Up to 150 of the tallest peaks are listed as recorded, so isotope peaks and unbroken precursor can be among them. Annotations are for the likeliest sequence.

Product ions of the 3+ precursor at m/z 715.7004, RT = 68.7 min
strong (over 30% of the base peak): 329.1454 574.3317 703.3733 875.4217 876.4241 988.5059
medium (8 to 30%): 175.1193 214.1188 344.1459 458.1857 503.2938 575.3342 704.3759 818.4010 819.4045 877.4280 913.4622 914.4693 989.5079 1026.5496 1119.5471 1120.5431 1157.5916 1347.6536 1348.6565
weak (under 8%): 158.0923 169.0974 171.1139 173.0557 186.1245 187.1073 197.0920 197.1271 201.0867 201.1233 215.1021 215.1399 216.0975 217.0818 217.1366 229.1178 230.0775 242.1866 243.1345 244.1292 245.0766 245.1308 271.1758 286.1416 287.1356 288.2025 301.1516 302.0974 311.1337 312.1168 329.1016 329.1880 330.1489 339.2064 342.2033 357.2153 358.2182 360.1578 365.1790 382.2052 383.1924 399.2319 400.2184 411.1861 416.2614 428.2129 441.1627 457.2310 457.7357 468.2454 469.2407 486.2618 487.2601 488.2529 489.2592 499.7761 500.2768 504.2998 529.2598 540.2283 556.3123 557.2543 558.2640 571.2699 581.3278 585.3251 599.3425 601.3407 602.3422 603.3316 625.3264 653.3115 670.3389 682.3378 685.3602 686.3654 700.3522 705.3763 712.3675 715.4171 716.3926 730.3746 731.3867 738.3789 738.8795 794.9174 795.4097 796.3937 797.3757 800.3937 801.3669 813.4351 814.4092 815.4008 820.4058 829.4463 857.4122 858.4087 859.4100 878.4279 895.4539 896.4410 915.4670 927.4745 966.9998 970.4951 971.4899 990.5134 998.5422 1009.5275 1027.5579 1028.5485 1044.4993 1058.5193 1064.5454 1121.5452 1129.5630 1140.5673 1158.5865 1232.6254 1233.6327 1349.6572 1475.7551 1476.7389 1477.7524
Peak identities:
* 175.1193 = y1+
* 288.2025 = y2+
* 416.2614 = y3+
* 503.2938 = y4+
* 574.3317 = y5+
* 703.3733 = y6+
* 818.4010 = y7+
* 875.4217 = y8+
* 988.5059 = y9+
* 1119.5471 = y10+
* 1232.6254 = y11+
* 1347.6536 = y12+
* 1475.7551 = y13+
* 738.3789 = y13++
* 794.9174 = y14++
* 214.1188 = b2+
* 329.1454 = b3+
* 428.2129 = b4+
* 557.2543 = b5+
* 670.3389 = b6+
* 913.4622 = b8+
* 457.2310 = b8++
* 1026.5496 = b9+
* 1157.5916 = b10+
* 158.0923 = y1-NH3+
* 271.1758 = y2-NH3+
* 399.2319 = y3-NH3+
* 486.2618 = y4-NH3+
* 685.3602 = y6-H2O+
* 800.3937 = y7-H2O+
* 801.3669 = y7-NH3+
* 857.4122 = y8-H2O+
* 970.4951 = y9-H2O+
* 197.0920 = b2-NH3+
* 311.1337 = b3-H2O+
* 312.1168 = b3-NH3+
* 411.1861 = b4-NH3+
* 540.2283 = b5-NH3+
* 653.3115 = b6-NH3+
* 895.4539 = b8-H2O+
* 896.4410 = b8-NH3+
* 1009.5275 = b9-NH3+
* 1140.5673 = b10-NH3+
* 186.1245 = a2+
* 301.1516 = a3+
* 400.2184 = a4+
* 529.2598 = a5+
* 171.1139 = internal IG
* 173.0557 = internal GD
* 187.1073 = internal DV-CO
* 201.0867 = internal EA
* 201.1233 = internal VE-CO
* 215.1021 = internal DV
* 215.1399 = internal EI-CO
* 216.0975 = internal SQ
* 217.0818 = internal DE-CO
* 217.1366 = internal IM-CO
* 229.1178 = internal VE
* 230.0775 = internal ND
* 242.1866 = internal IK
* 243.1345 = internal EI
* 244.1292 = internal KD
* 245.0766 = internal DE
* 245.1308 = internal IM
* 286.1416 = internal IGD
* 287.1356 = internal ASQ
* 302.0974 = internal GDE
* 342.2033 = internal VEI
* 344.1459 = internal DVE
* 357.2153 = internal IKD
* 358.2182 = internal IMI
* 360.1578 = internal DIM
* 458.1857 = internal NDVE
* 488.2529 = internal KDIM
* 330.1489 = b3+ isotope
* 457.7357 = b8++ isotope
* 489.2592 = internal KDIM isotope
* 504.2998 = y4+ isotope
* 575.3342 = y5+ isotope
* 686.3654 = y6-H2O+ isotope
* 704.3759 = y6+ isotope
* 705.3763 = y6+ 2nd isotope
* 738.8795 = y13++ isotope
* 819.4045 = y7+ isotope
* 820.4058 = y7+ 2nd isotope
* 858.4087 = y8-H2O+ isotope
* 859.4100 = y8-H2O+ 2nd isotope
* 876.4241 = y8+ isotope
* 877.4280 = y8+ 2nd isotope
* 878.4279 = y8+ 3rd isotope
* 914.4693 = b8+ isotope
* 915.4670 = b8+ 2nd isotope
* 971.4899 = y9-H2O+ isotope
* 989.5079 = y9+ isotope
* 990.5134 = y9+ 2nd isotope
* 1027.5579 = b9+ isotope
* 1120.5431 = y10+ isotope
* 1121.5452 = y10+ 2nd isotope
* 1158.5865 = b10+ isotope
* 1233.6327 = y11+ isotope
* 1348.6565 = y12+ isotope
* 1349.6572 = y12+ 2nd isotope
Top candidate: VNDVEIKDIMIGDEASQLR
Certainty: 0.98
Calculated mass: 2144.0783 Da
Error: +0.5 ppm
Matched intensity: 88%
Backbone bonds with an ion: 17 of 18
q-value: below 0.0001
Protein: Actin-related protein 2 (DPMN_071390, A0A9D3Z2V3)
Protein positions: 47-65

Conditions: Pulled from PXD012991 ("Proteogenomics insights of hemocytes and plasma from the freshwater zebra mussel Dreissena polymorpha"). The sample is from Dreissena polymorpha. The digesting enzyme was trypsin. Acquisition was done on Q Exactive.